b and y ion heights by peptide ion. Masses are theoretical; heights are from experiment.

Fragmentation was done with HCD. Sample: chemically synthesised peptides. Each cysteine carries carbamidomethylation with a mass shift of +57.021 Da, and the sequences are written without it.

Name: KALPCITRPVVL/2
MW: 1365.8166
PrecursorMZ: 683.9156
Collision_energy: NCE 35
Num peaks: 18
200.139 80 b2
231.170 30 y2
313.223 250 b3
427.292 30 y4
527.807 180 y9²⁺
568.834 20 b10²⁺
583.393 20 y5
584.350 30 y10²⁺
618.368 20 b11²⁺
683.391 20 b6
684.440 180 y6
797.524 90 y7
940.540 20 b8
957.555 140 y8
1037.592 20 b9
1054.608 999 y9
1167.692 100 y10
1238.729 100 y11

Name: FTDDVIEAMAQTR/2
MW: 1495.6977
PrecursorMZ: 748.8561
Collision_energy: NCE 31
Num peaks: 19
175.119 50 y1
249.123 190 b2
276.167 60 y2
364.150 80 b3
404.225 60 y3
475.262 210 y4
479.177 370 b4
578.246 160 b5
606.303 210 y5
677.340 420 y6
691.330 30 b6
806.383 799 y7
820.372 20 b7
891.409 20 b8
919.467 999 y8
1018.535 140 y9
1133.562 110 y10
1248.589 230 y11
1349.637 30 y12

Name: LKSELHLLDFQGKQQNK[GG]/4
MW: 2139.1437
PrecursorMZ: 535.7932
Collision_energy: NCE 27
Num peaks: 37
242.186 270 b2
261.156 350 y1
354.706 310 b6²⁺
375.199 120 y2
380.209 30 y5²⁺
408.720 30 y6²⁺
411.248 190 b7²⁺
442.247 20 b11³⁺
458.261 60 b4
461.254 30 b12³⁺
467.790 110 b8²⁺
472.749 30 y7²⁺
503.952 20 b13³⁺
523.943 60 y12³⁺
525.303 340 b9²⁺
546.283 80 y8²⁺
546.638 40 b14³⁺
561.637 40 y13³⁺
571.345 60 b5
589.325 60 b15³⁺
598.837 190 b10²⁺
603.797 90 y9²⁺
627.339 240 b16³⁺
631.316 50 y4
633.662 879 y15³⁺
660.339 170 y10²⁺
662.867 170 b11²⁺
676.360 999 y16³⁺
691.377 140 b12²⁺
708.404 240 b6
716.881 110 y11²⁺
755.425 50 b13²⁺
759.411 160 y5
785.410 70 y12²⁺
816.432 230 y6
883.483 40 b15²⁺
1049.599 60 b9

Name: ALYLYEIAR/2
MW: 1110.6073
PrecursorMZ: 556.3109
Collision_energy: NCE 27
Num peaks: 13
175.119 30 y1
185.128 270 b2
246.156 40 y2
326.177 20 y5²⁺
348.192 350 b3
359.240 70 y3
382.719 10 y6²⁺
461.276 50 b4
464.250 100 y7²⁺
488.283 210 y4
651.346 999 y5
764.430 559 y6
927.493 719 y7

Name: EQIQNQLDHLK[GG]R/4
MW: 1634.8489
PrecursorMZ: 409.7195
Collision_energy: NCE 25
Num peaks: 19
175.119 110 y1
258.108 340 b2
299.175 20 y6³⁺
334.204 310 y4²⁺
371.193 230 b3
391.717 639 y5²⁺
417.257 110 y2
422.562 50 y9³⁺
448.259 999 y6²⁺
460.257 40 y10³⁺
499.251 100 b4
512.288 180 y7²⁺
530.341 230 y3
569.310 330 y8²⁺
613.294 60 b5
633.339 150 y9²⁺
667.400 120 y4
782.427 130 y5
895.511 40 y6

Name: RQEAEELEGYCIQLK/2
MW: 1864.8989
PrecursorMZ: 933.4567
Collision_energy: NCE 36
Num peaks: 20
147.113 390 y1
260.197 360 y2
388.255 130 y3
414.210 130 b3
428.712 70 b7²⁺
485.247 60 b4
493.233 70 b8²⁺
501.340 140 y4
521.744 150 b9²⁺
603.275 50 b10²⁺
614.289 250 b5
661.370 90 y5
743.332 599 b6
856.416 360 b7
985.458 829 b8
1042.480 999 b9
1205.543 689 b10
1365.574 569 b11
1478.658 290 b12
1606.717 160 b13

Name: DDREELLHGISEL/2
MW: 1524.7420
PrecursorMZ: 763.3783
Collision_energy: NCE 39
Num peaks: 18
132.102 30 y1
231.061 20 b2
348.177 30 y3
379.669 10 b6²⁺
387.162 40 b3
504.741 390 b8²⁺
516.205 30 b4
518.282 30 y5
533.252 559 b9²⁺
589.794 20 b10²⁺
633.310 20 b11²⁺
645.247 270 b5
655.341 40 y6
697.831 10 b12²⁺
758.332 410 b6
871.416 999 b7
1008.474 60 b8
1065.496 50 b9

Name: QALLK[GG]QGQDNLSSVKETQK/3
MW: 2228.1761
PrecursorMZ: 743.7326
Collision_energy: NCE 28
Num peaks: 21
147.113 170 y1
200.103 350 b2
313.187 360 b3
376.219 170 y3
426.271 130 b4
453.748 200 y8²⁺
505.262 170 y4
567.312 250 y10²⁺
624.825 180 y11²⁺
633.357 330 y5
668.409 130 b5
717.365 909 y13²⁺
781.394 669 y14²⁺
819.457 340 y7
902.463 999 y15²⁺
906.489 809 y8
959.005 619 y16²⁺
1015.547 669 y17²⁺
1051.066 130 y18²⁺
1133.616 190 y10
1248.643 150 y11

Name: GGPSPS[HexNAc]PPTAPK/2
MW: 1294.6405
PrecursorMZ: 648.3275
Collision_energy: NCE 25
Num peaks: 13
212.103 150 b3
244.166 370 y2
299.135 999 b4
315.203 80 y3
396.188 90 b5
499.264 490 y8²⁺
513.303 20 y5
591.306 450 y10²⁺
610.356 509 y6
619.817 10 y11²⁺
900.467 50 y7
997.520 999 y8
1084.552 110 y9

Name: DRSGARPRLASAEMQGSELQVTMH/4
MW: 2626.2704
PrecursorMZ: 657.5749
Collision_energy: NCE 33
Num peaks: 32
156.077 999 y1
272.135 20 b2
287.117 220 y2
322.167 40 b6²⁺
364.692 20 y6²⁺
388.165 250 y3
413.562 30 b12³⁺
456.576 430 b13³⁺
487.233 170 y4
500.256 190 b14³⁺
542.943 380 b15³⁺
561.950 190 b16³⁺
590.960 120 b17³⁺
615.292 80 y5
619.839 50 b12²⁺
633.974 270 b18³⁺
671.669 80 b19³⁺
684.361 200 b13²⁺
714.355 140 b20³⁺
728.376 100 y6
738.037 10 y20³⁺
747.378 40 b21³⁺
749.881 110 b14²⁺
781.061 40 b22³⁺
813.910 30 b15²⁺
842.421 20 b16²⁺
857.419 30 y7
944.451 30 y8
950.458 40 b18²⁺
1001.472 70 y9
1007.000 10 b19²⁺
1071.029 10 b20²⁺